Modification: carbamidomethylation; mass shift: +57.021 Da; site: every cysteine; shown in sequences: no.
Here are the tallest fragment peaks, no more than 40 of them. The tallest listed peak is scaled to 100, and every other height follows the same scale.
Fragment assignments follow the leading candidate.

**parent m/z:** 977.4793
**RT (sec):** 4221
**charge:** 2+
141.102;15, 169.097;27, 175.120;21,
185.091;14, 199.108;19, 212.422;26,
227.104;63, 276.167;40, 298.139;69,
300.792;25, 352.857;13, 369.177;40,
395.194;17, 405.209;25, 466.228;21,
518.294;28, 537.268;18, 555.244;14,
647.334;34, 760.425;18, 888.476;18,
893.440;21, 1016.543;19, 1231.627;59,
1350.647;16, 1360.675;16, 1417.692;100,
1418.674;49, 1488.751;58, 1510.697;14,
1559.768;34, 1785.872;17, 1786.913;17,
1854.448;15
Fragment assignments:
| m/z | ion |
|---|---|
| 141.10 | a2 |
| 169.10 | b2 |
| 175.12 | y1 |
| 199.11 | internal PE-CO |
| 227.10 | internal PE |
| 276.17 | y2 |
| 298.14 | internal APE |
| 369.18 | internal APEA |
| 395.19 | b4 |
| 405.21 | y3 |
| 466.23 | b5 |
| 518.29 | y4 |
| 537.27 | b6 |
| 555.24 | internal PEAAGE |
| 647.33 | y5 |
| 760.43 | y6 |
| 888.48 | y7 |
| 893.44 | y16++ |
| 1016.54 | y8 |
| 1231.63 | y10 |
| 1360.68 | y11 |
| 1417.69 | y12 |
| 1418.67 | b14-H2O |
| 1488.75 | y13 |
| 1559.77 | y14 |
| 1785.87 | y16 |
First choice: PAPEAAGESQQQLEIETR
ID confidence: 0.99
Mods: none; Calculated monoisotopic mass: 1952.9439 Da; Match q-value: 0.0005; Organism: Rattus norvegicus; Measured neutral mass: 1952.944 Da; Order not fixed by the main ion series: P1-A2, P3-E4, S9-Q10

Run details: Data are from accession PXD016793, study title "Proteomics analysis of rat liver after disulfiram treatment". Organism: Rattus norvegicus. Sample conditions: strain: Sprague-Dawley; material: liver; treatment: disulfiram; dose: 100 mg/kg body weight; medium: standard diet; time: 12 weeks. Digestion enzyme: trypsin. Spectra from Q Exactive, fragmentation method HCD.